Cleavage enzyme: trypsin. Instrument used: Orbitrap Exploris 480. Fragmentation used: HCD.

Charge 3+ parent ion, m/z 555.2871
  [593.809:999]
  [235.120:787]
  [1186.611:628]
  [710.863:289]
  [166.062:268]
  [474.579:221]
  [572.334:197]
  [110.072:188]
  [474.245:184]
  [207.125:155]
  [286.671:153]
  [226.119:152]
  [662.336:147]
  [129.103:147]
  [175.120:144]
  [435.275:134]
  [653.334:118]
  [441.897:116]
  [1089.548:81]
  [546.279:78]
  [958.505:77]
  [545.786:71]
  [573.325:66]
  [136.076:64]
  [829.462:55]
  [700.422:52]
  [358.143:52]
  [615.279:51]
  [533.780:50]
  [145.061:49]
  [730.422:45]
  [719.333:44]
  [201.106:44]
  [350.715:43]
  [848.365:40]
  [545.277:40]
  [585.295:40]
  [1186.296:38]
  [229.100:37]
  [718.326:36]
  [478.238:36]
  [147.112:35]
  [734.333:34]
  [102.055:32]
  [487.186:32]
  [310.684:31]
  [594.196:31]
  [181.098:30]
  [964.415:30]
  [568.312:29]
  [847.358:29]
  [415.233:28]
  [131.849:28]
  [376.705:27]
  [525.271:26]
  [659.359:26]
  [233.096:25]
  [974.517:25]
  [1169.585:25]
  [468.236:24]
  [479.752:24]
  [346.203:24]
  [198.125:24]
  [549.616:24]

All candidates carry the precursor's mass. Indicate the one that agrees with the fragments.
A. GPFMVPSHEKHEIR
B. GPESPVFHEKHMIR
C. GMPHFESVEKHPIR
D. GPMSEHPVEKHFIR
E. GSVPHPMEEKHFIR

Answer: E
b and y ions with a match: 1 for A, 1 for B, 1 for C, 10 for D and 20 for E.

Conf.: 99%
Annotation:
102.06: imm(E)
110.07: imm(H)
145.06: b2
175.12: y1
201.11: internal PM-28
207.13: internal PH-28
226.12: b3-18
229.10: internal PM
235.12: internal PH
286.67: y4^2
350.72: y5^2
358.14: internal PME
415.23: y6^2
435.28: y3
474.25: y11^3
474.58: y11^3 isotope
478.24: b5
479.75: y7^2
487.19: internal PMEE
545.28: y8^2
549.62: prec-17^3
572.33: y4
585.30: y9-17^2
593.81: y9^2
615.28: b11^2
653.33: y10-18^2
662.34: y10^2
700.42: y5
710.86: y11^2
829.46: y6
958.51: y7
964.42: b9
1089.55: y8
1169.59: y9-17
1186.61: y9